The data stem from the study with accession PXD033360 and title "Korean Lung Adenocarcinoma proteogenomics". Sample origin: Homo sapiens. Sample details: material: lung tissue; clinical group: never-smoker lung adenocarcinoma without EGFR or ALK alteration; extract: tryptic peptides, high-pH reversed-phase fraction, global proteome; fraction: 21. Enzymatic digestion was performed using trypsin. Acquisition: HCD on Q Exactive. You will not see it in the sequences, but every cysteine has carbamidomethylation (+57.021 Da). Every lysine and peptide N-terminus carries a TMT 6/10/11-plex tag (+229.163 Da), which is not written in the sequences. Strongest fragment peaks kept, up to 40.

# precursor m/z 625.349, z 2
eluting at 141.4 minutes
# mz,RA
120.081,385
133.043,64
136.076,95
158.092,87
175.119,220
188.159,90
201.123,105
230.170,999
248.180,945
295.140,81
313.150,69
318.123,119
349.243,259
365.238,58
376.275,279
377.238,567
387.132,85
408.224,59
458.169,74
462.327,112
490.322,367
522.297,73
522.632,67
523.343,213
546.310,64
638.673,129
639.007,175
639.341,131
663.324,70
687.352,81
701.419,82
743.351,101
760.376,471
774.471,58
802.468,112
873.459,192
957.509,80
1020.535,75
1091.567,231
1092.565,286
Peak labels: y1 +R (175.119) | y6 (663.324) | y7 +P (760.376) | y8 +L (873.459) | b1 +F (377.238) | b2 +L (490.322) | b5 +PGG (701.419) | b6 +T (802.468) | y1-NH3 (158.092) | y2-NH3 (318.123) | y5-NH3^2+ (295.140) | y7-NH3 (743.351) | a1 (349.243) | a2 (462.327) | a6 (774.471) | PGGT internal (313.150) | immonium F (120.081) | immonium C(cam) (133.043) | cleaved tag (230.170)
Top hit: FLPGGTLCR
P(correct): 99%
Modifications: only the fixed ones | Molecular formula: C53[13C]4H93N14[15N]O14S | Calculated mass: 1248.6852 Da | Explained intensity: 57% | Cleavages seen: 6 of 8 | Protein match: Disintegrin and metalloproteinase domain-containing protein 9 (ADAM9, Q13443) | Organism: Homo sapiens | Residues whose order the peaks leave open: L7-C8